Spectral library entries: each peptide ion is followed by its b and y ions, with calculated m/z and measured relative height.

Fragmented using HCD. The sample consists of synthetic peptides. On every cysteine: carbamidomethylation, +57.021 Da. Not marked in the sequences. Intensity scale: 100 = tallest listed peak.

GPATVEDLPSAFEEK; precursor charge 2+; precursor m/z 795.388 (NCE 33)
147.113 : 17.4 y1
155.081 : 45.9 b2
226.119 : 33.4 b3
276.155 : 9.6 y2
327.166 : 20.3 b4
405.198 : 9.3 y3
426.235 : 5.3 b5
552.266 : 21.1 y4
555.277 : 1.9 b6
623.304 : 12.2 y5
670.304 : 2.8 b7
710.336 : 7.2 y6
783.388 : 2.0 b8
807.388 : 100.0 y7
920.472 : 36.2 y8
1035.499 : 27.4 y9
1038.510 : 2.7 b11
1164.542 : 56.5 y10
1263.610 : 23.1 y11
1364.658 : 18.9 y12
1435.695 : 9.9 y13

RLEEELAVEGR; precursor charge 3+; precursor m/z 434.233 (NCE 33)
175.119 : 25.6 y1
230.629 : 3.0 y4^2
232.140 : 36.2 y2
270.192 : 6.9 b2
361.183 : 46.1 y3
399.235 : 11.4 b3
460.251 : 51.4 y4
528.278 : 40.6 b4
531.289 : 59.3 y5
644.373 : 7.9 y6
657.320 : 100.0 b5
770.404 : 28.1 b6
841.441 : 15.3 b7

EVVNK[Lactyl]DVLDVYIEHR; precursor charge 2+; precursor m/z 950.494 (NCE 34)
175.119 : 95.6 y1
229.118 : 55.4 b2
312.178 : 72.7 y2
328.187 : 23.2 b3
441.220 : 38.2 y3
442.230 : 20.3 b4
466.235 : 10.1 y7^2
554.305 : 17.8 y4
642.346 : 18.2 b5
717.368 : 57.1 y5
816.436 : 87.7 y6
856.441 : 18.6 b7
931.463 : 68.8 y7
1044.547 : 100.0 y8
1143.616 : 63.4 y9
1258.643 : 91.8 y10
1458.759 : 37.7 y11
1459.768 : 19.7 b12
1572.802 : 18.2 y12

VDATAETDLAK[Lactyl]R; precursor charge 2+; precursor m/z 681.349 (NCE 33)
175.119 : 17.8 y1
215.103 : 57.1 b2
286.140 : 25.7 b3
375.235 : 10.5 y2
387.187 : 9.8 b4
388.219 : 0.7 y6^2
446.272 : 22.8 y3
458.225 : 3.7 b5
559.356 : 40.1 y4
587.267 : 1.0 b6
674.383 : 31.3 y5
688.315 : 0.6 b7
775.431 : 81.1 y6
803.342 : 1.1 b8
904.473 : 99.4 y7
975.511 : 100.0 y8
1076.558 : 50.0 y9
1147.595 : 28.3 y10
1262.622 : 17.7 y11

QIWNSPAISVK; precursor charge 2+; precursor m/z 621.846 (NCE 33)
147.113 : 40.4 y1
242.150 : 27.9 b2
246.181 : 10.8 y2
307.697 : 2.8 y6^2
333.213 : 51.3 y3
428.229 : 5.3 b3
446.297 : 13.8 y4
517.334 : 5.8 y5
614.387 : 74.5 y6
701.419 : 48.4 y7
815.462 : 58.4 y8
1001.541 : 100.0 y9
1114.625 : 4.0 y10

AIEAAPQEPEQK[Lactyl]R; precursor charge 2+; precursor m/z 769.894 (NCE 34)
175.119 : 5.8 y1
185.128 : 18.4 b2
314.171 : 18.9 b3
375.235 : 2.1 y2
385.208 : 15.2 b4
456.245 : 3.7 b5
503.294 : 4.5 y3
542.275 : 18.5 y8^2
577.794 : 2.0 y9^2
729.389 : 33.6 y5
858.432 : 11.8 y6
986.490 : 4.7 y7
1083.543 : 100.0 y8
1154.580 : 12.6 y9
1225.617 : 7.2 y10
1354.660 : 4.6 y11

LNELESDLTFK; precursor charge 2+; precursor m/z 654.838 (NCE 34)
147.113 : 32.2 y1
228.134 : 80.0 b2
294.181 : 29.2 y2
357.177 : 57.0 b3
395.229 : 35.7 y3
470.261 : 3.8 b4
508.313 : 27.5 y4
623.340 : 11.4 y5
710.372 : 62.3 y6
839.415 : 100.0 y7
952.499 : 71.8 y8
1081.541 : 57.9 y9
1195.584 : 26.0 y10

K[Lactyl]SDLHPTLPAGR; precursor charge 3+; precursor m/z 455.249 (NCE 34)
175.119 : 19.1 y1
200.619 : 4.4 y4^2
232.140 : 2.5 y2
257.161 : 2.2 y5^2
288.155 : 4.6 b2
303.178 : 4.8 y3
327.166 : 3.2 b5^2
356.211 : 5.2 y7^2
400.230 : 38.3 y4
403.182 : 15.1 b3
424.741 : 2.2 y8^2
513.314 : 13.9 y5
516.266 : 2.5 b4
582.312 : 4.9 y11^2
614.362 : 15.7 y6
653.325 : 8.1 b5
711.415 : 100.0 y7
848.474 : 2.0 y8

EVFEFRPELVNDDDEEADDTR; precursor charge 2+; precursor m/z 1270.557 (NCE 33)
175.119 : 12.0 y1
229.118 : 2.9 b2
276.167 : 100.0 y2
376.187 : 2.7 b3
391.194 : 16.1 y3
506.221 : 2.7 y4
577.258 : 6.5 y5
706.300 : 3.5 y6
808.399 : 10.5 b6
835.343 : 15.2 y7
950.370 : 11.2 y8
1018.446 : 18.1 y17^2
1034.494 : 5.2 b8
1065.397 : 13.3 y9
1206.035 : 5.5 y20^2
1294.467 : 3.8 y11
1475.717 : 12.3 b12
1506.619 : 6.2 y13
1590.743 : 8.9 b13
1705.770 : 10.9 b14
1732.714 : 12.9 y15
1834.813 : 2.5 b15

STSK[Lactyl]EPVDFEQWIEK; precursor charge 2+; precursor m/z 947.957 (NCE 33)
147.113 : 7.4 y1
189.087 : 12.7 b2
276.155 : 14.3 y2
389.239 : 9.5 y3
476.235 : 8.3 b4
490.248 : 1.7 y7^2
575.319 : 21.4 y4
605.278 : 10.2 b5
645.822 : 4.3 y10^2
702.330 : 1.4 b6
703.377 : 13.4 y5
710.343 : 1.3 y11^2
832.420 : 11.8 y6
979.488 : 16.6 y7
1094.515 : 22.0 y8
1193.584 : 6.5 y9
1290.636 : 100.0 y10
1419.679 : 14.5 y11
1619.795 : 1.6 y12
1706.827 : 1.1 y13

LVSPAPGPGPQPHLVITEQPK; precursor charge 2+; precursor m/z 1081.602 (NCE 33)
147.113 : 16.3 y1
213.160 : 16.1 b2
244.166 : 100.0 y2
300.192 : 14.2 b3
372.224 : 5.9 y3
602.314 : 21.8 y5
715.398 : 10.3 y6
770.928 : 25.6 y14^2
814.467 : 10.3 y7
847.965 : 47.3 y16^2
1161.663 : 26.6 y10
1443.795 : 6.7 y13
1540.848 : 7.0 y14
1694.922 : 11.6 y16

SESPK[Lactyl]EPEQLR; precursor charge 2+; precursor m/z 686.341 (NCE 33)
175.119 : 7.9 y1
217.082 : 33.4 b2
288.203 : 3.8 y2
304.114 : 7.6 b3
386.203 : 1.4 y6^2
416.262 : 5.5 y3
486.261 : 4.5 y7^2
534.788 : 100.0 y8^2
545.304 : 1.9 y4
578.304 : 15.3 y9^2
601.283 : 1.5 b5
642.357 : 99.7 y5
730.325 : 1.9 b6
771.400 : 53.8 y6
827.378 : 1.4 b7
971.516 : 29.7 y7
1068.568 : 51.6 y8
1155.600 : 19.0 y9

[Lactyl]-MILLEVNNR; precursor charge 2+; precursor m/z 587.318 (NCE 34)
175.119 : 10.9 y1
204.069 : 11.9 b1
289.162 : 7.4 y2
317.153 : 84.1 b2
372.704 : 0.6 y6^2
403.205 : 16.7 y3
430.237 : 29.1 b3
502.273 : 42.6 y4
543.321 : 4.0 b4
631.316 : 86.8 y5
672.364 : 4.8 b5
744.400 : 100.0 y6
857.484 : 66.5 y7
970.568 : 7.6 y8

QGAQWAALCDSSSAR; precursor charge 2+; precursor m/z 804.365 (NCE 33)
175.119 : 16.7 y1
186.087 : 11.3 b2
246.156 : 3.8 y2
257.124 : 37.1 b3
333.188 : 3.1 y3
385.183 : 8.2 b4
420.220 : 3.5 y4
507.252 : 39.8 y5
571.262 : 2.0 b5
612.277 : 1.5 y11^2
622.279 : 11.1 y6
642.299 : 3.1 b6
713.337 : 3.1 b7
782.310 : 43.2 y7
826.421 : 1.3 b8
895.394 : 49.8 y8
966.431 : 88.7 y9
1037.468 : 100.0 y10
1223.547 : 64.3 y11
1351.606 : 12.5 y12
1422.643 : 5.9 y13
1479.665 : 4.3 y14